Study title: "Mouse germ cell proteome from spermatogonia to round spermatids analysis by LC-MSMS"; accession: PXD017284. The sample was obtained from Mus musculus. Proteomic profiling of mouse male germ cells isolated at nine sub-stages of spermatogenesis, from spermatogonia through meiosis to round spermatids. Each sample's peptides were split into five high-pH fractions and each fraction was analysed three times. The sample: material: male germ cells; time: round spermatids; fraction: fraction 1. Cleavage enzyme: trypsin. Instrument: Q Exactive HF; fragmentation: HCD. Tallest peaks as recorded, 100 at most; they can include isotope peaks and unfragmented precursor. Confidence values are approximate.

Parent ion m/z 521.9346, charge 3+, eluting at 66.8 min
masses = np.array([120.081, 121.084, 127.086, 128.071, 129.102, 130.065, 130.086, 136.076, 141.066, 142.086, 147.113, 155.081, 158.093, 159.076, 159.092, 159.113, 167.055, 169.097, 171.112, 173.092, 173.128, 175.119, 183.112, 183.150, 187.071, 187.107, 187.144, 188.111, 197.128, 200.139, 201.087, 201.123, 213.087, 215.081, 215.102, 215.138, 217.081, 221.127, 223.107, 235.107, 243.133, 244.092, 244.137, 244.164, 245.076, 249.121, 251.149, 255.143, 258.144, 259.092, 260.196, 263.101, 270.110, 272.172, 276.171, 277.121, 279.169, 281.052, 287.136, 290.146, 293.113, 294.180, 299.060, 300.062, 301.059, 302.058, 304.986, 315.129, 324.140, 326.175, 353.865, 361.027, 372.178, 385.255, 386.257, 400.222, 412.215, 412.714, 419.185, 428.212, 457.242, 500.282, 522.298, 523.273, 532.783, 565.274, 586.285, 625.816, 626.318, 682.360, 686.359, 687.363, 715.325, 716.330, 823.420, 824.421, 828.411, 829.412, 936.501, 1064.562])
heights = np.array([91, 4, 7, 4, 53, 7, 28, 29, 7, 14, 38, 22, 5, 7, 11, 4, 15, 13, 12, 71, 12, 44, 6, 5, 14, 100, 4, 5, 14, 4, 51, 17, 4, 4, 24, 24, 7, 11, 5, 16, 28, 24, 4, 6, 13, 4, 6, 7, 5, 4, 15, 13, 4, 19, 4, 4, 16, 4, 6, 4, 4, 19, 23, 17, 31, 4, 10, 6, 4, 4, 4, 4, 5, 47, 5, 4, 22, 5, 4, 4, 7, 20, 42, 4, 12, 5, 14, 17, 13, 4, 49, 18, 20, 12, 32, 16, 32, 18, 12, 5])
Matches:
* AELGEGALHWDLPR - very strong, 99%
Mods: none
Explained intensity: 33%
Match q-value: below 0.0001
Organism: Mus musculus
Stretches of unproven order: A1-E2, G4-E5, G6-A7
Labelled peaks: 173.092 (a2); 201.087 (b2); 686.359 (y5); 385.255 (y3); 175.119 (y1); 823.420 (y6); 244.092 (GEG internal); 412.215 (y6++); 500.282 (y4); 272.172 (y2); 687.363 (y5 isotope); 625.816 (y11++); 824.421 (y6 isotope); 626.318 (y11++ isotope); 532.783 (y9++); 936.501 (y7); 159.092 (immonium W); 255.143 (y2-NH3); 315.129 (GEGA internal); 1064.562 (y9); 412.714 (y6++ isotope); 158.093 (y1-NH3); 386.257 (y3 isotope); 682.360 (y12++)